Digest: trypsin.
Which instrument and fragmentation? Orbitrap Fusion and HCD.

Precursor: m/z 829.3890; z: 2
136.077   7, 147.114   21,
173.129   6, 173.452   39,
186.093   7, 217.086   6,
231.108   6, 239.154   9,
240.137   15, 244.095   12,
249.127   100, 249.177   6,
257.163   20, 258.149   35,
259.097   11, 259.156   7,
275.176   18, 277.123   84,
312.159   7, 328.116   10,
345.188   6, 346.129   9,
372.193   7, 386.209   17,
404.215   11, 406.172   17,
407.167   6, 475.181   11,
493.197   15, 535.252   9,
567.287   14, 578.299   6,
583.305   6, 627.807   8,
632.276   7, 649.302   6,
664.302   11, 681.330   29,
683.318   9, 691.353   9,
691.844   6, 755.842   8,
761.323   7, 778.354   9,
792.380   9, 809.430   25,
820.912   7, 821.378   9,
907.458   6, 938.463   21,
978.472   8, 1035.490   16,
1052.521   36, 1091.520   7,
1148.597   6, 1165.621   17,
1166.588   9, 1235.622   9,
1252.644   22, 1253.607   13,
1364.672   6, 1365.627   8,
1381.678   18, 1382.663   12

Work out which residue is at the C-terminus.
Lysine, K.

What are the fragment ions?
{"y1+": 147.114, "y2+": 275.176, "y3+": 404.215, "y4+": 567.287, "y5+": 681.330, "y6+": 809.430, "y7+": 938.463, "y8+": 1052.521, "y9+": 1165.621, "y9++": 583.305, "y10+": 1252.644, "y11+": 1381.678, "y11++": 691.353, "b2+": 277.123, "b3+": 406.172, "b4+": 493.197, "b9+": 1091.520, "b10++": 627.807, "y2-H2O+": 257.163, "y2-NH3+": 258.149, "y3-H2O+": 386.209, "y5-NH3+": 664.302, "y8-NH3+": 1035.490, "y9-NH3+": 1148.597, "y10-NH3+": 1235.622, "y11-NH3+": 1364.672, "b4-H2O+": 475.181, "b11-H2O+": 1365.627, "b11-H2O++": 683.318, "a2+": 249.127, "int. ES": 217.086, "int. NE": 244.095, "int. EE": 259.097, "int. EES-H2O": 328.116, "int. EES": 346.129, "int. NEK": 372.193, "imm. Y": 136.077}

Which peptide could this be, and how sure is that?
FEESLNEKNYEQK
Probability correct: 99%

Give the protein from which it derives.
Chaperone protein DnaJ (dnaJ, Q8RH03), residues 364 to 376.